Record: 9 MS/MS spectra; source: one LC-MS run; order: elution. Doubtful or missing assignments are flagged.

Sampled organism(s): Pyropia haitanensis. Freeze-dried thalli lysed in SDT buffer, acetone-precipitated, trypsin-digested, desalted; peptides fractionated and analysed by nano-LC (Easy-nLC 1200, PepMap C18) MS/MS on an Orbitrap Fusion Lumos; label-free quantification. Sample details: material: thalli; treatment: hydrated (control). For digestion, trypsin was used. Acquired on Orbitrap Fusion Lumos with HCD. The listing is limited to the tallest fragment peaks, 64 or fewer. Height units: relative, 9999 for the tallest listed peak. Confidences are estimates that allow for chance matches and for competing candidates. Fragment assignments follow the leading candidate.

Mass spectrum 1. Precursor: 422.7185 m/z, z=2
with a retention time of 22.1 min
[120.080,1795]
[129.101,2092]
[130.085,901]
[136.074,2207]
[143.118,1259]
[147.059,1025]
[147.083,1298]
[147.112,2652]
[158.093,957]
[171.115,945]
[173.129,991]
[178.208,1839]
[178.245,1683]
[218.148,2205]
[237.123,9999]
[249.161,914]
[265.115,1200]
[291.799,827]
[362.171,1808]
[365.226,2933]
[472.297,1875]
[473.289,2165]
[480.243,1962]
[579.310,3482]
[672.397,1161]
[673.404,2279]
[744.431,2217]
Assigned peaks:
| m/z | ion |
|---|---|
| 147.112 | y1 +K |
| 218.148 | y2 +A |
| 480.243 | y4 +DF |
| 579.310 | y5 +V |
| 265.115 | b2 +TY |
| 129.101 | y1-H2O |
| 130.085 | y1-NH3 |
| 237.123 | a2 |
| 362.171 | VDF internal |
| 120.080 | Imm-F |
| 136.074 | Imm-Y |
ID: TYVDFAK isolated at M+1
Confidence in the match: very strong, 98%
Lower-ranked matches: none in contention
Bond coverage: 4 of 6
Precursor neutral mass: 843.422 Da (M+1 peak)

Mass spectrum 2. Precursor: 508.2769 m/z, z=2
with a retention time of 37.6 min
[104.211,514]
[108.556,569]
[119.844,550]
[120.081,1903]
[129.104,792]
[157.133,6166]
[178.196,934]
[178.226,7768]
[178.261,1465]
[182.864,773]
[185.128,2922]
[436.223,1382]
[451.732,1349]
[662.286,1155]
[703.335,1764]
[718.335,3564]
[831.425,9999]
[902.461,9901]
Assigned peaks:
| m/z | ion |
|---|---|
| 718.335 | y6 |
| 831.425 | y7 +L |
| 902.461 | y8 +A |
| 451.732 | y8²⁺ |
| 185.128 | b2 +LA |
| 129.104 | y1-H2O |
| 157.133 | a2 |
ID: LALSELYGK plus a sodium ion in place of a proton (+21.982 Da), site not determined
Confidence in the match: weak, 40%
Lower-ranked matches: none in contention
Precursor neutral mass: 1014.539 Da

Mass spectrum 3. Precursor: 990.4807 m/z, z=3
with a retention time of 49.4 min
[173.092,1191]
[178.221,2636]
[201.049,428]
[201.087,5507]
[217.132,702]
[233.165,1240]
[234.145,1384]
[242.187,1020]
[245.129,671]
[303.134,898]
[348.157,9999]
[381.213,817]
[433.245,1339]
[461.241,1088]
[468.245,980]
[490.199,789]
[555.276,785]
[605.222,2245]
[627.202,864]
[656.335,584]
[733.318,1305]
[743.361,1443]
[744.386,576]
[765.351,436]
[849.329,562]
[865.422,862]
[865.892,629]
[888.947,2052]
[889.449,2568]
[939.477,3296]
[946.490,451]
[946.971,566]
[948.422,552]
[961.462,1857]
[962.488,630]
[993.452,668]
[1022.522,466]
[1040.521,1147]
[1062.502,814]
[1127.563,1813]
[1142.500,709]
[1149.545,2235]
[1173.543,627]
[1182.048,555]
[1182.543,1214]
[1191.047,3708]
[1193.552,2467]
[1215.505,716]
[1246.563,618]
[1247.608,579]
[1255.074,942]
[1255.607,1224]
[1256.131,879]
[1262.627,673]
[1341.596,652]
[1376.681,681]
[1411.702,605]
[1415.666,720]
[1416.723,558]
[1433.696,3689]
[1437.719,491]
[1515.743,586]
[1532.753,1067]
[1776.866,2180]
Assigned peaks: no ion series assigned
ID: unassigned
Precursor neutral mass: 2968.420 Da

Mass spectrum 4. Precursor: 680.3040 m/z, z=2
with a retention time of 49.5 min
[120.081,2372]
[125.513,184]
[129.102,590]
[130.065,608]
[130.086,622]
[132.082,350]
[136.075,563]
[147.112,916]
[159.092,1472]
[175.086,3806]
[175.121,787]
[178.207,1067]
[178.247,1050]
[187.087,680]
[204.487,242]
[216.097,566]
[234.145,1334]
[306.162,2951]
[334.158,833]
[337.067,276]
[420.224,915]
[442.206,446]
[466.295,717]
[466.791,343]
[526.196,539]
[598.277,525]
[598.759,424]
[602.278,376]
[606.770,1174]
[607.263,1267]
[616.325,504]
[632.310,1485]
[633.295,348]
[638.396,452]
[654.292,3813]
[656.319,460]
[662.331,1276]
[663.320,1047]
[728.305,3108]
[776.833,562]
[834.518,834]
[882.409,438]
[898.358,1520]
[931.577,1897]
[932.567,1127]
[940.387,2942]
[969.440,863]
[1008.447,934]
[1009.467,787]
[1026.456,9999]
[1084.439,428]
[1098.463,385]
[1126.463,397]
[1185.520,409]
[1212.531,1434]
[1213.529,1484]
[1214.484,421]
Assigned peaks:
| m/z | ion |
|---|---|
| 147.112 | y1 +K |
| 234.145 | y2 +S |
| 420.224 | y3 +W |
| 632.310 | y5 +PD |
| 882.409 | y7 +LD(+21.98) |
| 969.440 | y8 +S |
| 1026.456 | y9 +G |
| 1212.531 | y10 +W |
| 606.770 | y10²⁺ |
| 334.158 | b2 +FW |
| 728.305 | b6 |
| 940.387 | b8 +PD |
| 1126.463 | b9 +W |
| 129.102 | y1-H2O |
| 130.086 | y1-NH3 |
| 1008.447 | y9-H2O |
| 306.162 | a2 |
| 120.081 | Imm-F |
| 159.092 | Imm-W |
| 1213.529 | y10 13C |
ID: FWGSLDPDWSK with a sodium ion in place of a proton (+21.982 Da) (unlocalised)
Confidence in the match: strong, 90%
Lower-ranked matches: none in contention
Precursor neutral mass: 1358.593 Da

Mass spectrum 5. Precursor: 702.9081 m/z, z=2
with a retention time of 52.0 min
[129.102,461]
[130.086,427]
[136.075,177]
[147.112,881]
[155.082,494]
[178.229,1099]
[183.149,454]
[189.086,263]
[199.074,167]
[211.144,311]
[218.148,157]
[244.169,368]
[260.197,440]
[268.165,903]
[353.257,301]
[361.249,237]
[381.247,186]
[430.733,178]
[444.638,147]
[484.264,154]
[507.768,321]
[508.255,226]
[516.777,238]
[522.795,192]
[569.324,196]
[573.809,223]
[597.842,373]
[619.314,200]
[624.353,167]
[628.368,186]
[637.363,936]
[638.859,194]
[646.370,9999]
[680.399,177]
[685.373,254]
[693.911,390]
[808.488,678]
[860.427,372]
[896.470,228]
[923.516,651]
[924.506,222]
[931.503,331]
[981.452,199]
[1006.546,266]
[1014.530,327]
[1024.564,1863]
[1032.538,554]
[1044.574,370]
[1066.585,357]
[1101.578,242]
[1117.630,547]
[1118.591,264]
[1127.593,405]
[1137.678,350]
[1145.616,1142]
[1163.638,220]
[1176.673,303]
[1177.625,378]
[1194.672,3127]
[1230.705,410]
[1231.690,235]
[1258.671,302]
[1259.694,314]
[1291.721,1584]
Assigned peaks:
| m/z | ion |
|---|---|
| 147.112 | y1 +K |
| 260.197 | y2 +L |
| 361.249 | y3 +T |
| 923.516 | y8 |
| 1024.564 | y9 +T |
| 569.324 | y10²⁺ +L |
| 1194.672 | y11 +G |
| 597.842 | y11²⁺ |
| 1291.721 | y12 +P |
| 646.370 | y12²⁺ |
| 211.144 | b2 +IP |
| 268.165 | b3 +G |
| 381.247 | b4 +L |
| 619.314 | b6 +TD(+21.98) |
| 1044.574 | b10 |
| 1145.616 | b11 +T |
| 129.102 | y1-H2O |
| 130.086 | y1-NH3 |
| 1006.546 | y9-H2O |
| 1176.673 | y11-H2O |
| 637.363 | y12-H2O²⁺ |
| 1127.593 | b11-H2O |
| 183.149 | a2 |
| 353.257 | a4 |
| 693.911 | parent-H2O²⁺ |
| 155.082 | PG internal |
ID: IPGLTDLQIATLK, carrying a sodium ion in place of a proton (+21.982 Da) at an undetermined site
Confidence in the match: strong, 90%
Lower-ranked matches: none in contention
Precursor neutral mass: 1403.802 Da

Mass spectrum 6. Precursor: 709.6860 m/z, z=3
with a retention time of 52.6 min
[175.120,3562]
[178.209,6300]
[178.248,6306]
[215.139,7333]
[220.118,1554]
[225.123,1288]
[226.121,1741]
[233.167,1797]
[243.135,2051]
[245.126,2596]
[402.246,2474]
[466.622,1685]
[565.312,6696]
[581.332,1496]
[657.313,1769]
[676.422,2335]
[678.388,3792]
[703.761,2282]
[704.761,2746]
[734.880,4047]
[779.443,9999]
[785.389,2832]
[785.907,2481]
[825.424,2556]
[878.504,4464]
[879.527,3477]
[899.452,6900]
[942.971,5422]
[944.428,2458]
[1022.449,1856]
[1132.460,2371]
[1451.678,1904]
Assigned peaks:
| m/z | ion |
|---|---|
| 175.120 | y1 +R |
| 402.246 | y4 +AGV |
| 565.312 | y5 +Y |
| 678.388 | y6 +L |
| 779.443 | y7 +T |
| 878.504 | y8 +V |
| 734.880 | y13²⁺ |
| 785.389 | y14²⁺ +T |
| 899.452 | y16²⁺ +PM |
| 942.971 | y17²⁺ +S |
| 243.135 | b2 +EL |
| 225.123 | b2-H2O |
| 1132.460 | b10-H2O |
| 215.139 | a2 |
ID: ELSPMTPEDQVVTLYAGVR, carrying a sodium ion in place of a proton (+21.982 Da) at an undetermined site
Confidence in the match: strong, 90%
Lower-ranked matches: none in contention
Precursor neutral mass: 2126.036 Da

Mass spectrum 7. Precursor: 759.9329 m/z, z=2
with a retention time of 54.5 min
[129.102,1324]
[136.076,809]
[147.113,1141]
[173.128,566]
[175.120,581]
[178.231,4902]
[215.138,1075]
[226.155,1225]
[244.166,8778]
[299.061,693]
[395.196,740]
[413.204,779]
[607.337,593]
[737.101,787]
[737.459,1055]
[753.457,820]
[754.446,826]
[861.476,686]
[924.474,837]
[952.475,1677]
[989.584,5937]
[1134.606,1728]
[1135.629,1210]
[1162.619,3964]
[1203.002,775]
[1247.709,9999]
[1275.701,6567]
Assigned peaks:
| m/z | ion |
|---|---|
| 147.113 | y1 +K |
| 244.166 | y2 +P |
| 952.475 | b9 |
| 1162.619 | b11 +PL |
| 1275.701 | b12 +I |
| 129.102 | y1-H2O |
| 226.155 | y2-H2O |
| 1247.709 | a12 |
ID: ELSTVPGFVPLIPK with a sodium ion in place of a proton (+21.982 Da) (unlocalised)
Confidence in the match: weak, 40%
Lower-ranked matches: none in contention
Precursor neutral mass: 1517.851 Da

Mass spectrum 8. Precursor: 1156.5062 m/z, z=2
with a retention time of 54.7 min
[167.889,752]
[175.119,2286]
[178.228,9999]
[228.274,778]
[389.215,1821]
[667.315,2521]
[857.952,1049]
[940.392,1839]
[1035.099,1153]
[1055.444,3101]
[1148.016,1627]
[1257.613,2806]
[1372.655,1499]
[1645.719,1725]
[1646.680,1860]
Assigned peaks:
| m/z | ion |
|---|---|
| 175.119 | y1 +R |
| 667.315 | y5 |
| 389.215 | b4 |
| 940.392 | b9 |
| 1055.444 | b10 +D |
| 1645.719 | b16 |
| 1148.016 | parent-NH3²⁺ |
ID: VAAFAEVDDDAGSLFDYDVDR and a sodium ion in place of a proton (+21.982 Da), position not fixed by the fragments
Confidence in the match: weak, 40%
Lower-ranked matches: none in contention
Precursor neutral mass: 2310.998 Da

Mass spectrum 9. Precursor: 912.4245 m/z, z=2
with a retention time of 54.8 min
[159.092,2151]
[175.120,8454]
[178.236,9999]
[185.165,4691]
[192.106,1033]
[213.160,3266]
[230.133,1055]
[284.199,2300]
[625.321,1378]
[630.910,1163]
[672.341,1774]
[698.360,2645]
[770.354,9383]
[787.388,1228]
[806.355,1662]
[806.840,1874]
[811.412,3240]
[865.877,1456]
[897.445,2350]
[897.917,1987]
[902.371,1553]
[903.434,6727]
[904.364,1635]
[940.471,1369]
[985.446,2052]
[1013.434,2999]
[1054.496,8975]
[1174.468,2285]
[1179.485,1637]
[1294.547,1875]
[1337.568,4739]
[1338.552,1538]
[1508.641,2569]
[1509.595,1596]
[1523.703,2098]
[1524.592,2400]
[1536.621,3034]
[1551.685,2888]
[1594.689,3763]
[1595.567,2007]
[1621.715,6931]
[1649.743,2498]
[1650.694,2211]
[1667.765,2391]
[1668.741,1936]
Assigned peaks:
| m/z | ion |
|---|---|
| 175.120 | y1 +R |
| 625.321 | y5 |
| 811.412 | y6 +W |
| 940.471 | y7 +E |
| 1054.496 | y8 +N |
| 806.355 | y12²⁺ |
| 213.160 | b2 +VL |
| 284.199 | b3 +A |
| 770.354 | b6 +WYD(+21.98) |
| 1013.434 | b8 +NE |
| 1536.621 | b12 |
| 1649.743 | b13 +L |
| 1174.468 | y9-NH3 |
| 185.165 | a2 |
| 985.446 | a8 |
| 1508.641 | a12 |
| 903.434 | parent-H2O²⁺ |
| 159.092 | Imm-W |
ID: VLAWYDNEWSYSLR with a sodium ion in place of a proton (+21.982 Da) (unlocalised)
Confidence in the match: strong, 90%
Lower-ranked matches: none in contention
Precursor neutral mass: 1822.834 Da